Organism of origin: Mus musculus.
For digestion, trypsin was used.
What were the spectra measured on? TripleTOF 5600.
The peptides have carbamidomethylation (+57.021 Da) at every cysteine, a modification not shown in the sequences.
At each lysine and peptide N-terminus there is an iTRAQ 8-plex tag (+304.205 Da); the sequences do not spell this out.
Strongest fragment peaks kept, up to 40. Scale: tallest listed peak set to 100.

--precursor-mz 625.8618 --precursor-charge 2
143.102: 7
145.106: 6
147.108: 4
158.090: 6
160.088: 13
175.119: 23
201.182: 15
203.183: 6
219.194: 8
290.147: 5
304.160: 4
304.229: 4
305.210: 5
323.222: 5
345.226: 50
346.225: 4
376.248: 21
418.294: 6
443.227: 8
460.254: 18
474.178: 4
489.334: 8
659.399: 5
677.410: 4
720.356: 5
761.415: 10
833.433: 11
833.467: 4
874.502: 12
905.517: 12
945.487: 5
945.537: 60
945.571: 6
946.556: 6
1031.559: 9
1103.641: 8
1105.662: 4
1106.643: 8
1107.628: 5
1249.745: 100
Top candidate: IILSTEDR (prob. 90%)
Error: -7.5 ppm
Share of listed intensity explained: 12%
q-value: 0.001
Precursor neutral mass: 1249.709 Da
Stretches of unproven order: L3-E6
Labelled peaks: 175.119 (y1), 290.147 (y2), 720.356 (y6), 833.433 (y7), 418.294 (b1), 158.090 (y1-NH3), 305.210 (cleaved tag)